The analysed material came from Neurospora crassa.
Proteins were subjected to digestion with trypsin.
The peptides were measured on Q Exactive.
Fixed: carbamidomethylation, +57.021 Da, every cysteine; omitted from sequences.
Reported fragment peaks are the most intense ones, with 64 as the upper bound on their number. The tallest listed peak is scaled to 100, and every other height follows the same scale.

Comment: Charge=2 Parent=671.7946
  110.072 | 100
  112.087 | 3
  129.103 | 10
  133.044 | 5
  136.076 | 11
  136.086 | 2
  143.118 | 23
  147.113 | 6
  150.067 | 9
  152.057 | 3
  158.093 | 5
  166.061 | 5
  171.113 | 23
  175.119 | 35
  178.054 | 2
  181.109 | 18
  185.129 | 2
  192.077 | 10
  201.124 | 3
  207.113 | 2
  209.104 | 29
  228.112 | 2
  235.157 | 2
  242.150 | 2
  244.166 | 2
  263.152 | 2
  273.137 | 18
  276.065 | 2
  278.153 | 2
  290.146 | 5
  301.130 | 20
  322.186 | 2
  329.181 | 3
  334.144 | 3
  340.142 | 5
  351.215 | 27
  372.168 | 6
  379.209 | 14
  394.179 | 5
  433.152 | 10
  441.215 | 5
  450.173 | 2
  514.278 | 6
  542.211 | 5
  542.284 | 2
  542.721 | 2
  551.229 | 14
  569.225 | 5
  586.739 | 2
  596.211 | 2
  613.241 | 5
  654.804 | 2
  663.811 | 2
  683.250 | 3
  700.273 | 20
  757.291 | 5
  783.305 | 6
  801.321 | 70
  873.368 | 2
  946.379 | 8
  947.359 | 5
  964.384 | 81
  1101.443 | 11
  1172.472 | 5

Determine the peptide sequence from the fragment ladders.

Precursor m/z = 671.7946, charge = 2+, neutral mass = 1341.575 Da.

We read the y series from the C-terminus, starting from water plus a proton (19.018):
y1 175.119: +156.101 = R
y2 290.146: +115.027 = D
y3 450.173: +160.027 = C(+57.02)
y4 613.241: +163.068 = Y
y5 700.273: +87.032 = S
y6 801.321: +101.048 = T
y7 964.384: +163.063 = Y
y8 1101.443: +137.059 = H
y9 1172.472: +71.029 = A
The last y ion falls 170.11 short of MH+, which corresponds to perhaps A + V, or G + L/I (order unknown)

b ions read from the N-terminal end; the starting point is a proton (1.007):
b2 171.113: +170.106 = perhaps A + V, or G + L/I (order unknown)
b3 242.150: +71.037 = A
b4 379.209: +137.059 = H

The steps fix [gap 170.106]AHYTSYCDR, where a mass stands for residues that they leave open.

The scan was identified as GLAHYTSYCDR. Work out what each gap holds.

170.106 = GL (calculated 170.106)
The whole peptide comes to 1341.577 Da, against 1341.575 measured.

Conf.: 0.99
Ions assigned:
- Imm-H, 110.072
- Imm-R-NH3, 112.087
- Imm-C(cam), 133.044
- Imm-Y, 136.076
- a2, 143.118
- y1-NH3, 158.093
- b2, 171.113
- y1, 175.119
- int AH-CO, 181.109
- int LA, 185.129
- int AH, 209.104
- b3, 242.150
- int HY-CO, 273.137
- int CD, 276.065
- y2, 290.146
- int HY, 301.130
- int LAH, 322.186
- a4, 351.215
- int AHY, 372.168
- b4, 379.209
- y3-NH3, 433.152
- y3, 450.173
- y8^2, 551.229
- y9^2, 586.739
- y4-NH3, 596.211
- y4, 613.241
- y5-NH3, 683.250
- y5, 700.273
- y6-H2O, 783.305
- y6, 801.321
- y7-H2O, 946.379
- y7-NH3, 947.359
- y7, 964.384
- y8, 1101.443
- y9, 1172.472